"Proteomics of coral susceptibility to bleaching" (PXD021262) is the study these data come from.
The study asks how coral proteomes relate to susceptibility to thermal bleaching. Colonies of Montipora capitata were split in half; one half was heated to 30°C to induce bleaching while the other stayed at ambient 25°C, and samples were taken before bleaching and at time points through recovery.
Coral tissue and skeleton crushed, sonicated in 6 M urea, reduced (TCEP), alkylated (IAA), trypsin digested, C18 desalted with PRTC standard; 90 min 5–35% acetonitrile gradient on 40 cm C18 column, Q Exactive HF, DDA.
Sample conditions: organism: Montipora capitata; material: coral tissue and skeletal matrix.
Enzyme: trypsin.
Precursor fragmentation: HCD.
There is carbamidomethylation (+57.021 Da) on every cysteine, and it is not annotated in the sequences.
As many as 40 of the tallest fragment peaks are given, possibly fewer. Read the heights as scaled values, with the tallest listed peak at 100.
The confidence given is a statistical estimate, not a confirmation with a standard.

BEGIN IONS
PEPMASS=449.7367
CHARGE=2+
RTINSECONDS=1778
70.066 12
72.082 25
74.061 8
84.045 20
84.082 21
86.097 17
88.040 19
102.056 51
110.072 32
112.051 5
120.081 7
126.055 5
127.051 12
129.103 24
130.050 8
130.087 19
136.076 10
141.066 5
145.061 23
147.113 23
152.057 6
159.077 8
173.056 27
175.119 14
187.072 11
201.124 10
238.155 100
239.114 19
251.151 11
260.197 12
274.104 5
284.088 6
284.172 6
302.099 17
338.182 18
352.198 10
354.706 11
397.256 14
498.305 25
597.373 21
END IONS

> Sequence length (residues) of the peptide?
Number of residues: 8.

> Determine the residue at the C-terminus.
K, that is, lysine.

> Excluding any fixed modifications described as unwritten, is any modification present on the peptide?
No, none.

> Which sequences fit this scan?
DGEVTHIK
ID confidence: 99%

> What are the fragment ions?
72.082: imm V
74.061: imm T
84.045: imm E-H2O
84.082: imm K-NH3
86.097: imm L/I
88.040: a1
102.056: imm E
110.072: imm H
129.103: y1-H2O
130.087: y1-NH3
145.061: a2
147.113: y1
159.077: int. GE-CO
173.056: b2
187.072: int. GE
201.124: int. VT
239.114: int. TH
251.151: int. HI
260.197: y2
274.104: a3
284.088: b3-H2O
302.099: b3
338.182: int. VTH
352.198: int. THI
354.706: y6-H2O²⁺
397.256: y3
498.305: y4
597.373: y5

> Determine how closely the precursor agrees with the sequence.
With a calculated m/z of 449.7351, the error comes to +3.6 ppm.

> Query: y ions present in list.
y1, y2, y3, y4 and y5.

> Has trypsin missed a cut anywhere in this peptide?
None.

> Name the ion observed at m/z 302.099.
m/z 302.099 = b3; the first 3 residues (DGE), charge 1+.